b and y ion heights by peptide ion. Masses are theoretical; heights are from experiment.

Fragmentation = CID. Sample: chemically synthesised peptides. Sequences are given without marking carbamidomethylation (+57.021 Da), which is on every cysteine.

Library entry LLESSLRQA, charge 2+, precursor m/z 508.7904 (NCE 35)
218.1135 9 (y2)
227.1754 46 (b2)
356.2180 19 (b3)
374.2146 21 (y3)
395.7063 8 (y7(2+))
400.2372 4 (b7(2+))
443.2500 13 (b4)
452.2484 8 (y8(2+))
464.2665 61 (b8(2+))
487.2987 25 (y4)
530.2820 8 (b5)
574.3307 18 (y5)
643.3661 8 (b6)
661.3628 48 (y6)
790.4053 100 (y7)
799.4672 31 (b7)
903.4894 3 (y8)

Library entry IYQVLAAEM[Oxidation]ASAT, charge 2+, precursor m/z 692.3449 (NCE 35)
277.1547 6 (b2)
278.1347 3 (y3)
349.1718 9 (y4)
405.2133 21 (b3)
496.2072 21 (y5)
504.2816 29 (b4)
617.3657 88 (b5)
625.2498 100 (y6)
759.4399 97 (b7)
767.3240 53 (y8)
880.4081 29 (y9)
888.4825 32 (b8)
979.4765 18 (y10)
1035.5179 29 (b9)
1106.5551 21 (b10)
1107.5350 15 (y11)
1193.5870 24 (b11)
1264.6241 12 (b12)

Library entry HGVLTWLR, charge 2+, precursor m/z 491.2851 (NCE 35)
175.1190 7 (y1)
195.0876 35 (b2)
288.2030 4 (y2)
294.1561 25 (b3)
347.6872 2 (b6(2+))
394.2449 1 (y6(2+))
404.2292 2 (b7(2+))
407.2401 13 (b4)
474.2823 18 (y3)
508.2878 4 (b5)
575.3300 28 (y4)
688.4141 80 (y5)
694.3671 7 (b6)
787.4825 51 (y6)
807.4512 9 (b7)
844.5040 100 (y7)

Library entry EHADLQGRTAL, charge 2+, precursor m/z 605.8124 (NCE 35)
203.1390 1 (y2)
267.1088 21 (b2)
338.1459 12 (b3)
453.1729 6 (b4)
454.2227 4 (b8(2+))
460.2878 7 (y4)
472.7616 2 (y9(2+))
504.7465 12 (b9(2+))
517.3093 100 (y5)
541.2911 86 (y10(2+))
566.2569 11 (b5)
645.3679 58 (y6)
694.3155 13 (b6)
751.3369 2 (b7)
758.4519 37 (y7)
873.4789 46 (y8)
907.4380 4 (b8)
944.5160 66 (y9)

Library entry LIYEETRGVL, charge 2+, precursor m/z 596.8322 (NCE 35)
227.1754 9 (b2)
231.1703 2 (y2)
288.1918 2 (y3)
337.6952 2 (y6(2+))
390.2387 4 (b3)
444.2929 4 (y4)
453.2400 2 (b7(2+))
481.7507 13 (b8(2+))
483.7482 18 (y8(2+))
519.2813 5 (b4)
531.2849 100 (b9(2+))
540.2902 9 (y9(2+))
545.3406 6 (y5)
648.3239 2 (b5)
674.3832 7 (y6)
749.3716 2 (b6)
803.4258 10 (y7)
905.4727 8 (b7)
962.4942 14 (b8)
966.4891 30 (y8)
1061.5626 20 (b9)

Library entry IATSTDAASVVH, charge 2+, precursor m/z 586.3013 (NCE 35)
185.1284 13 (b2)
255.1452 9 (y2)
286.1761 18 (b3)
354.2136 15 (y3)
373.2082 6 (b4)
400.2009 3 (y8(2+))
441.2456 45 (y4)
443.7169 2 (y9(2+))
474.2558 15 (b5)
494.2407 82 (y10(2+))
512.2827 55 (y5)
529.7593 18 (y11(2+))
660.3199 12 (b7)
698.3468 71 (y7)
731.3570 20 (b8)
799.3945 45 (y8)
818.3890 6 (b9)
886.4265 44 (y9)
917.4575 3 (b10)
987.4742 100 (y10)
1016.5259 17 (b11)
1058.5112 10 (y11)

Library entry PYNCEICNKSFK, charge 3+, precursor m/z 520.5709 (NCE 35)
261.1234 10 (b2)
294.1812 4 (y2)
375.1663 10 (b3)
381.2133 8 (y3)
392.1945 10 (y6(2+))
448.7366 35 (y7(2+))
509.3082 7 (y4)
513.2579 2 (y8(2+))
535.1970 6 (b4)
593.2732 12 (y9(2+))
623.3511 12 (y5)
633.7657 6 (b10(2+))
650.2947 100 (y10(2+))
664.2396 31 (b5)
707.2999 2 (b11(2+))
731.8263 80 (y11(2+))
777.3236 10 (b6)
783.3818 24 (y6)
896.4658 4 (y7)
1025.5084 1 (y8)

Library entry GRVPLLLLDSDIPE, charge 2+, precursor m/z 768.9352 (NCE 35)
245.1132 26 (y2)
358.1973 2 (y3)
523.3351 6 (b5)
560.2562 1 (y5)
590.3402 11 (b11(2+))
636.4191 7 (b6)
646.8823 16 (b12(2+))
675.2832 5 (y6)
695.4086 8 (b13(2+))
740.4245 9 (y13(2+))
749.5032 11 (b7)
788.3672 4 (y7)
862.5873 13 (b8)
901.4513 4 (y8)
977.6143 6 (b9)
1014.5353 3 (y9)
1064.6462 3 (b10)
1179.6732 11 (b11)
1224.6722 2 (y11)
1292.7573 100 (b12)

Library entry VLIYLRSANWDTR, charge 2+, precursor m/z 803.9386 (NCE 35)
276.1666 34 (y2)
326.2438 2 (b3)
391.1936 1 (y3)
489.3072 2 (b4)
503.2467 3 (y8(2+))
515.8058 1 (b9(2+))
559.7887 2 (y9(2+))
577.2729 3 (y4)
641.3204 3 (y10(2+))
666.3589 2 (b11(2+))
691.3158 4 (y5)
697.8624 3 (y11(2+))
716.8828 2 (b12(2+))
754.4044 3 (y12(2+))
758.4923 10 (b6)
762.3529 5 (y6)
845.5244 2 (b7)
849.3849 16 (y7)
916.5615 5 (b8)
1030.6044 6 (b9)
1216.6837 4 (b10)
1331.7107 100 (b11)
1432.7583 6 (b12)

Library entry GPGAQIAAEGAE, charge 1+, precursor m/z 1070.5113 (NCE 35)
411.1987 5 (b5)
524.2827 23 (b6)
547.2358 4 (y6)
595.3198 23 (b7)
660.3199 10 (y7)
666.3569 29 (b8)
788.3785 6 (y8)
795.3995 81 (b9)
852.4210 19 (b10)
916.4371 1 (y10)
923.4581 100 (b11)
1013.4898 2 (y11)

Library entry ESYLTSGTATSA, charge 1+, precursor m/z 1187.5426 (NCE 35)
507.2409 10 (y6)
594.2770 36 (b5)
681.3090 11 (b6)
695.3206 33 (y8)
738.3304 8 (b7)
808.4047 20 (y9)
839.3781 26 (b8)
910.4153 77 (b9)
971.4680 21 (y10)
1011.4630 80 (b10)
1098.4950 100 (b11)

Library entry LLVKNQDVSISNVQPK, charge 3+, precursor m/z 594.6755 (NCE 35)
227.1754 10 (b2)
244.1656 19 (y2)
326.2438 5 (b3)
372.2242 14 (y3)
393.2294 10 (y7(2+))
406.2372 7 (b7(2+))
436.7455 10 (y8(2+))
454.3388 2 (b4)
455.7715 45 (b8(2+))
471.2926 14 (y4)
486.2797 7 (y9(2+))
499.2875 14 (b9(2+))
543.7931 5 (y10(2+))
555.8295 38 (b10(2+))
568.3817 12 (b5)
585.3355 100 (y5)
599.3455 2 (b11(2+))
656.3670 29 (b12(2+))
672.3675 79 (y6)
696.4403 2 (b6)
705.9012 40 (b13(2+))
728.8914 7 (y13(2+))
769.9305 86 (b14(2+))
778.4255 31 (y14(2+))
785.4516 21 (y7)
811.4672 14 (b7)
818.4568 10 (b15(2+))
834.9676 7 (y15(2+))
872.4836 38 (y8)
910.5356 17 (b8)
997.5677 5 (b9)

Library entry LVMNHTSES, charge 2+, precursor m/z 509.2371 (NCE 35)
213.1598 25 (b2)
235.0925 3 (y2)
322.1245 2 (y3)
344.2002 2 (b3)
348.6785 1 (b6(2+))
392.1945 3 (b7(2+))
403.1609 7 (y7(2+))
423.1722 4 (y4)
452.6951 4 (y8(2+))
456.7158 100 (b8(2+))
458.2432 3 (b4)
560.2311 3 (y5)
595.3021 6 (b5)
674.2740 9 (y6)
696.3497 6 (b6)
783.3818 16 (b7)
805.3145 97 (y7)
904.3829 4 (y8)
912.4244 20 (b8)

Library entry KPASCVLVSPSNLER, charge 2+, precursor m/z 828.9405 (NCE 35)
297.1921 4 (b3)
384.2242 3 (b4)
401.7063 2 (y7(2+))
417.2456 4 (y3)
428.2415 3 (b8(2+))
471.7575 4 (b9(2+))
507.7826 3 (y9(2+))
520.2839 1 (b10(2+))
531.2885 3 (y4)
544.2548 6 (b5)
557.3168 4 (y10(2+))
563.7999 2 (b11(2+))
618.3206 6 (y5)
620.8214 6 (b12(2+))
637.3321 3 (y11(2+))
643.3232 17 (b6)
677.3634 4 (b13(2+))
680.8481 4 (y12(2+))
715.3734 51 (y6)
716.3666 13 (y13(2+))
741.8847 6 (b14(2+))
756.4073 26 (b7)
764.8931 28 (y14(2+))
802.4053 100 (y7)
855.4757 38 (b8)
901.4738 43 (y8)
942.5077 20 (b9)
1014.5579 49 (y9)
1039.5604 3 (b10)
1113.6262 18 (y10)
1126.5925 4 (b11)
1240.6354 18 (b12)
1273.6569 14 (y11)
1353.7195 2 (b13)
1360.6890 28 (y12)
1431.7261 16 (y13)
1482.7621 7 (b14)
1528.7788 8 (y14)